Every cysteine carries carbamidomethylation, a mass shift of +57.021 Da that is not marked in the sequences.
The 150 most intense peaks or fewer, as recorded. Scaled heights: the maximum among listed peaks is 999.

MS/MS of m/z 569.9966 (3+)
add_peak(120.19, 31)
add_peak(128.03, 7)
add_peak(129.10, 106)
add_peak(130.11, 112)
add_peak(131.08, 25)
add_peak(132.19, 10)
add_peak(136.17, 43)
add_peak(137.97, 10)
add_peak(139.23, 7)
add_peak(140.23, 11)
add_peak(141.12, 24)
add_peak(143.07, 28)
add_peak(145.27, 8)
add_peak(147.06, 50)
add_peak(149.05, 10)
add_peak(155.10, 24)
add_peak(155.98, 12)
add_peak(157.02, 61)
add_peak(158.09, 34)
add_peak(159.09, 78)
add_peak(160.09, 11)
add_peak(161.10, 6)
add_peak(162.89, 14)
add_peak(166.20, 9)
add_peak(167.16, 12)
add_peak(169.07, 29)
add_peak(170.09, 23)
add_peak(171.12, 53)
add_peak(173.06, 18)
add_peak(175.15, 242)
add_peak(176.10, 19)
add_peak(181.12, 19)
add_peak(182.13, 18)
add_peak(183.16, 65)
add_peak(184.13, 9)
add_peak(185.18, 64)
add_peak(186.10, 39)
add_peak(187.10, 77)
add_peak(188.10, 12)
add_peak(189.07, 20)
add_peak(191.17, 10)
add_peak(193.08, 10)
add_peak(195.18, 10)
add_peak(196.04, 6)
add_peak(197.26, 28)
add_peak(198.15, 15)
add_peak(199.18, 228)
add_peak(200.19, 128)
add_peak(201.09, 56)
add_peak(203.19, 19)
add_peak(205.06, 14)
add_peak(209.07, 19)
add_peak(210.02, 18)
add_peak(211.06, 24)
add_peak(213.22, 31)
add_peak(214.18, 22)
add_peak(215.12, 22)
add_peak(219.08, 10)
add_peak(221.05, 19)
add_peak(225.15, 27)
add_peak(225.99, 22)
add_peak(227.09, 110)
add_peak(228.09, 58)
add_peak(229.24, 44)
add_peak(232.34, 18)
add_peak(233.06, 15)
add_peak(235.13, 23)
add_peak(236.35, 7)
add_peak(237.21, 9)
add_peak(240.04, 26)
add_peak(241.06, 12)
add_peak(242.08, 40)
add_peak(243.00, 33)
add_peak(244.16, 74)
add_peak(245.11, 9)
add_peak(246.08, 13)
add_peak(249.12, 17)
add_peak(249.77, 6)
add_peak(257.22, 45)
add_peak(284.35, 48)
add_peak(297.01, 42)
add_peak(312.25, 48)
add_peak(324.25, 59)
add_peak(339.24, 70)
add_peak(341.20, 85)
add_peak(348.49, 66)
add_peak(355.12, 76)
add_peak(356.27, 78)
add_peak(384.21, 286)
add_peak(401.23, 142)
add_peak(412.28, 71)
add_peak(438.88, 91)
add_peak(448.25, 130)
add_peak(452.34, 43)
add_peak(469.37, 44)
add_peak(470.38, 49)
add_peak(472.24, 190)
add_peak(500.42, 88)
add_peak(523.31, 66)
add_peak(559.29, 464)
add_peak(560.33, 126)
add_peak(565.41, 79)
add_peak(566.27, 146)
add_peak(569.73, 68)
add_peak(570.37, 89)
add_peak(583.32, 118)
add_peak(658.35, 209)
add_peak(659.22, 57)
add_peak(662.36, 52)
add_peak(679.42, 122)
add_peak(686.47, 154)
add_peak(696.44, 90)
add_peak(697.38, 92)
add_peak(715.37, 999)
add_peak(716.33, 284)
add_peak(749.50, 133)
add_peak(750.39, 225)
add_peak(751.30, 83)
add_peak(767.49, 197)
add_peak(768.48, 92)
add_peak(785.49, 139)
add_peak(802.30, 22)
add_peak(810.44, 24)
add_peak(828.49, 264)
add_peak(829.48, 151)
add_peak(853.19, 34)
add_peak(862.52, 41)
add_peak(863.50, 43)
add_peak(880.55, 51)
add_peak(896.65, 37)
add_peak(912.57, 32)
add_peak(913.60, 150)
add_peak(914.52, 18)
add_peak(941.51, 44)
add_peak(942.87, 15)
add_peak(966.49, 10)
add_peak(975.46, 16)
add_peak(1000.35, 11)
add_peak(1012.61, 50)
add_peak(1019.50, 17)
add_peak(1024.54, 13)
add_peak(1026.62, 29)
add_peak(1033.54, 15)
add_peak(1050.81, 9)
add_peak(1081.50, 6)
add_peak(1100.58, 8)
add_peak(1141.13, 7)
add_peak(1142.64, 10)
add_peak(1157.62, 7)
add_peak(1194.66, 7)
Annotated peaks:
y1 +R 175.15
y3 +PE 401.23
y4 +A 472.24
y5 +S 559.29
y6 +V 658.35
y7 +G 715.37
y8 +L 828.49
y9 +I 941.51
y10 +A 1012.61
b3 +QVI 341.20
b4 +A 412.28
b6 +NG 583.32
b7 +L 696.44
b8 +A 767.49
b9 +I 880.55
y7-H2O 697.38
b7-NH3 679.42
b8-NH3 750.39
b9-H2O 862.52
b8^2+ or y3-NH3 384.21
b6-NH3 or b12-H2O^2+ 566.27
y5 isotope 560.33
y6 isotope 659.22
y7 isotope 716.33
b8-NH3 isotope 751.30
b8 isotope 768.48
y8 isotope 829.48
Peptide candidates:
* QVIANGLAILGVSAPER: 0.98
Molecular formula: C75H130N22O23
Calculated monoisotopic mass: 1706.9679 Da
Cleavages seen: 12 of 16
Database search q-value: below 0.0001
Source protein: Arginine--tRNA ligase (argS, Q9X5M0)
Protein's organism: Mycolicibacterium smegmatis
Observed mass: 1706.968 Da

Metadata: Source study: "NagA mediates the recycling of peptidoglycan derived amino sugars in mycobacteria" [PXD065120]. This one is from Mycolicibacterium smegmatis. Recorded for this sample: material: whole cells; medium: Middlebrook 7H9; time: mid-exponential phase (OD600 0.8); genotype: nagA deletion mutant. The peptides come from proteins digested with trypsin. Instrument: Orbitrap Fusion. MS2 resolution: low (0.5 m/z tolerance).